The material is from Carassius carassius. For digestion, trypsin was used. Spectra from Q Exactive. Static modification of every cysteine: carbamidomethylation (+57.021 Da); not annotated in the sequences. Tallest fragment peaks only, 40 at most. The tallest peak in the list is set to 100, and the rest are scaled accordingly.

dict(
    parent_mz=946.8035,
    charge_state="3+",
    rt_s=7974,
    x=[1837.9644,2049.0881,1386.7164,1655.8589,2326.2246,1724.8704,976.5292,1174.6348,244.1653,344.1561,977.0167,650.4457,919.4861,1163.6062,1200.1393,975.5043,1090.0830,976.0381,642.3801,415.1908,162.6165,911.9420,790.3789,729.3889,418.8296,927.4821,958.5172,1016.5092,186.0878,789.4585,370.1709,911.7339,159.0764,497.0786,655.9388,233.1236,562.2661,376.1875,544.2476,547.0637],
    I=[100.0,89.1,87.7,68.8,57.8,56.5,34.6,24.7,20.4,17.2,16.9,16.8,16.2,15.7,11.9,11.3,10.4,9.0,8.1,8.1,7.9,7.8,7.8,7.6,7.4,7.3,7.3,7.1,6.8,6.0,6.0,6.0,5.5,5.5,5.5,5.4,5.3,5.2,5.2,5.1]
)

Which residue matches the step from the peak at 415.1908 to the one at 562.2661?
With a residue mass of 147.0684, phenylalanine (F) matches the gap of 147.0753.

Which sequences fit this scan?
{"ASGQAFEVILS(+79.97)PTAPDAKGEFPLSTPK": 0.98}

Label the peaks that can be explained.
- 159.08: b2
- 186.09: internal-GQ
- 244.17: y2
- 344.16: b4
- 376.19: internal-FEV
- 415.19: b5
- 544.25: b6-H2O
- 562.27: b6
- 642.38: y6
- 729.39: y14^2
- 789.46: y7
- 790.38: b8
- 911.94: y17^2
- 919.49: y18-H3PO4^2
- 975.50: y9
- 976.04: y19-H3PO4^2
- 1016.51: y19-NH3^2
- 1090.08: y21-H3PO4^2
- 1163.61: y22-H3PO4^2
- 1174.63: y11
- 1386.72: y13
- 1655.86: y16
- 1724.87: y17-H3PO4
- 1837.96: y18-H3PO4
- 2326.22: y22-H3PO4

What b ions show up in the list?
b2, b4, b5, b6 and b8.

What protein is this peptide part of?
Stathmin (LOC113059196, A0A6P6LFD2, Carassius auratus), residues 16 to 42.

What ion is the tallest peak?
Peak m/z 1837.9644 -> y18-H3PO4: the last 18 residues (LSPTAPDAKGEFPLSTPK), charge 1+ after loss of phosphoric acid.

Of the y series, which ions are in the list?
y2, y6, y7, y9, y11, y13, y14, y16 and y17.